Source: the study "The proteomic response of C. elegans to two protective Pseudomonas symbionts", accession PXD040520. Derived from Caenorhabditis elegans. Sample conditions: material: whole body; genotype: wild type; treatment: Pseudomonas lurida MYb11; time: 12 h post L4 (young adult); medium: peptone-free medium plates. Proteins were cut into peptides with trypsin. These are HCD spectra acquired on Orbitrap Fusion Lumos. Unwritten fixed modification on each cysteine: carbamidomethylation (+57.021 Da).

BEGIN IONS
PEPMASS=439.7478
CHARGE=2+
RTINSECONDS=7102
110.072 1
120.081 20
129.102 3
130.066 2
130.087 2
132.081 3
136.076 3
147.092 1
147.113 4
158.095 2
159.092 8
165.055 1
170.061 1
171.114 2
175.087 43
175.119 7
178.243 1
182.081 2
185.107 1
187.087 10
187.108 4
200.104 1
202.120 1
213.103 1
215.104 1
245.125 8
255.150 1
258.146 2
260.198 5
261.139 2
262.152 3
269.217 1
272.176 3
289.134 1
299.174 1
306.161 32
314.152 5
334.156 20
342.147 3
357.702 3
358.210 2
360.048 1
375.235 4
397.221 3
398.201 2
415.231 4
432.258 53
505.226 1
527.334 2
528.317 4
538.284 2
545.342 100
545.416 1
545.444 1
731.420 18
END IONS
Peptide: FWIGLSR, probability 0.99
Monoisotopic mass: 877.4810 Da; Precursor mass error: +0.0 ppm; Measured neutral mass: 877.481 Da
Ions assigned: 545.342 = y5, 432.258 = y4, 306.161 = a2, 120.081 = F immonium, 334.156 = b2, 731.420 = y6, 245.125 = y2-NH3, 159.092 = W immonium, 175.119 = y1, 528.317 = y5-NH3, 415.231 = y4-NH3, 375.235 = y3, 357.702 = y6-NH3²⁺, 262.152 = y2, 527.334 = y5-H2O, 358.210 = y3-NH3, 258.146 = GLS internal, 171.114 = IG internal, 158.095 = y1-NH3